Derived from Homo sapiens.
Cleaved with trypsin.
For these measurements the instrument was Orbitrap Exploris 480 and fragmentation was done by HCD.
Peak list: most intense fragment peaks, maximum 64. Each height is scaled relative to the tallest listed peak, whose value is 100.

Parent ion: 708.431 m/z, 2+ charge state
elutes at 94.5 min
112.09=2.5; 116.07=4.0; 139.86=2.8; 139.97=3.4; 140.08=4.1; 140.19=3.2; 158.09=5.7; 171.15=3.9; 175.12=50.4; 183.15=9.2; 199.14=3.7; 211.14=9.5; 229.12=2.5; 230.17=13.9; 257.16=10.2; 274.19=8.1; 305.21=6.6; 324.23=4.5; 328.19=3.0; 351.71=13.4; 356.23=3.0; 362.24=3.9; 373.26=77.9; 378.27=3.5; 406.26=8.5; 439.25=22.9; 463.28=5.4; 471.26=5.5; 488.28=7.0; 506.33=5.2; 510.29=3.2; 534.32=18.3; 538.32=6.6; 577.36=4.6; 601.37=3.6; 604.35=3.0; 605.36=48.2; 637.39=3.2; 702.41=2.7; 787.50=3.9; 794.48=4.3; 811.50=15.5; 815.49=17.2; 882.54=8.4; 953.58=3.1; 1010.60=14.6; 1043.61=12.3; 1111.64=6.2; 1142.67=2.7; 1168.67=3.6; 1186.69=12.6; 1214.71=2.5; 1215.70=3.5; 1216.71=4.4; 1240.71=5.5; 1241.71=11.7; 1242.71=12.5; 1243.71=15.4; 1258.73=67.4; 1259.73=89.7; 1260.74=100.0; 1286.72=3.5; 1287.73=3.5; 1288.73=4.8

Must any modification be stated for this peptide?
Yes, a TMTpro tag on the N-terminus.

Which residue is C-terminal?
Arginine, R.

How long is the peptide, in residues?
The peptide has 11 residues.

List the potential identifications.
(tmtpro)-TGAAPIIDVVR
Reliability: high, 99%

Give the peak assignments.
y(3): 373.26
y(1): 175.12
b(4): 605.36
PIID internal: 439.25
b(3): 534.32
b(6): 815.49
y(7): 811.50
y(10): 1010.60
b(8): 1043.61
y(2)-NH3: 257.16
PI internal: 211.14
PI-CO internal: 183.15
b(1): 406.26
y(8): 882.54
y(2): 274.19
y(4): 488.28
PIIDV internal: 538.32
tag ion: 305.21
y(1)-NH3: 158.09
y(4)-NH3: 471.26
b(2): 463.28
a(3): 506.33
a(4): 577.36
PII internal: 324.23
y(7)-NH3: 794.48
a(6): 787.50
VV-CO internal: 171.15
VV internal: 199.14
y(5): 601.37
a(1): 378.27
PIIDVV internal: 637.39
y(9): 953.58
y(3)-NH3: 356.23
IDV internal: 328.19
b(9): 1142.67
b(5): 702.41
imm(R-NH3): 112.09
ID internal: 229.12

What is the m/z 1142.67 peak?
m/z 1142.67 is assigned as b(9), that is, the first 9 residues (TGAAPIIDV), charge 1+.

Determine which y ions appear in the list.
y1, y2, y3, y4, y5, y7, y8, y9 and y10.

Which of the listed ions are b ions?
b1, b2, b3, b4, b5, b6, b8 and b9.